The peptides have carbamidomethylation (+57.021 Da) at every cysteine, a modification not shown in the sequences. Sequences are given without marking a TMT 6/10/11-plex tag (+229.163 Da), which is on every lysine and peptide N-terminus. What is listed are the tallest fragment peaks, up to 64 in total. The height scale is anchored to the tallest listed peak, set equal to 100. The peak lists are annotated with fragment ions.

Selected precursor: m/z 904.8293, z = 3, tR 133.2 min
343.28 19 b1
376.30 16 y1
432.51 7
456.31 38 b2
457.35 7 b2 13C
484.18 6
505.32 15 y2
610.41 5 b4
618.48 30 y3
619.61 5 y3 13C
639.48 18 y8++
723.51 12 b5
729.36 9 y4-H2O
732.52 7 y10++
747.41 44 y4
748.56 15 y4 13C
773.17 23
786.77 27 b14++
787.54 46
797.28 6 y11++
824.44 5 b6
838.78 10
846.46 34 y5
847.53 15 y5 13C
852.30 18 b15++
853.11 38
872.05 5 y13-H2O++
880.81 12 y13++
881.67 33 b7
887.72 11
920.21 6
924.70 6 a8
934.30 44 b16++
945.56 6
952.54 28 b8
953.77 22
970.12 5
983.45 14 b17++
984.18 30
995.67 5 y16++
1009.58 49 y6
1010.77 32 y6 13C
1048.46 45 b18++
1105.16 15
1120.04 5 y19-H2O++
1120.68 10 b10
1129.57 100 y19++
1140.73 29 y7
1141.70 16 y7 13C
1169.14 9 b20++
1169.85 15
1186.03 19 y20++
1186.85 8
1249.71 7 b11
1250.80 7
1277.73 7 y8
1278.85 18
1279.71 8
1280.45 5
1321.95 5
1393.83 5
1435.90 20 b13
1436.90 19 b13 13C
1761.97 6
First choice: IIPGLTGAPAEADHMYVELEK [0.99]
Mods: only the fixed ones
Molecular formula: C117[13C]8H200N26[15N]2O36S
Monoisotopic mass: 2711.4610 Da
Precursor mass error: +1.9 ppm
Intensity explained: 74%
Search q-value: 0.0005
Neutral mass: 2711.466 Da
Specificity: one end was not made by the enzyme
Residues whose order the peaks leave open: P3-G4, P9-A10, A12-D13

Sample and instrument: Taxon: Paratrimastix pyriformis. Sample conditions: material: cells; tmt channels: differential centrifugation subcellular fractions (LOPIT). Digest: trypsin. Instrument: Orbitrap Fusion, CID. Fragments were measured at unit resolution, so match them within 0.5 m/z.